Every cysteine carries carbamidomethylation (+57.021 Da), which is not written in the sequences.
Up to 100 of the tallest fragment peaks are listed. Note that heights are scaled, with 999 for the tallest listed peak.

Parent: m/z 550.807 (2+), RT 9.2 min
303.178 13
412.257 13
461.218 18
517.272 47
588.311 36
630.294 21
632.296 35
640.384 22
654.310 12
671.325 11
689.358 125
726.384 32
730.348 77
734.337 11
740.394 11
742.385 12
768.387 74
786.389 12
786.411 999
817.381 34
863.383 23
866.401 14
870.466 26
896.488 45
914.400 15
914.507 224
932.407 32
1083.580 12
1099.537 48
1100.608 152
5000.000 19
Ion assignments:
m/z 517.272: y5
m/z 588.311: y6 +A
m/z 689.358: y7 +T
m/z 786.411: y8 +P
m/z 914.507: y9 +K
m/z 412.257: b4
m/z 896.488: y9-H2O
m/z 1100.608: parent
Assignment: SVKPTAGGLDR [very high]
Elemental formula: C46H81N15O16
Calculated monoisotopic mass: 1099.5986 Da
Share of listed intensity explained: 74%
Neutral mass: 1099.599 Da

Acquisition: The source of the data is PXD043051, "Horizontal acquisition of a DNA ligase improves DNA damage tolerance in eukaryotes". Sample from Adineta vaga. Bdelloid rotifer Adineta vaga was exposed to X-ray radiation and its soluble proteome was compared with non-irradiated animals at several times after irradiation. The aim was to find proteins induced by ionizing radiation, such as a horizontally acquired DNA ligase. Sample details: material: whole animal soluble protein extract. Digested with trypsin. Run on timsTOF Pro.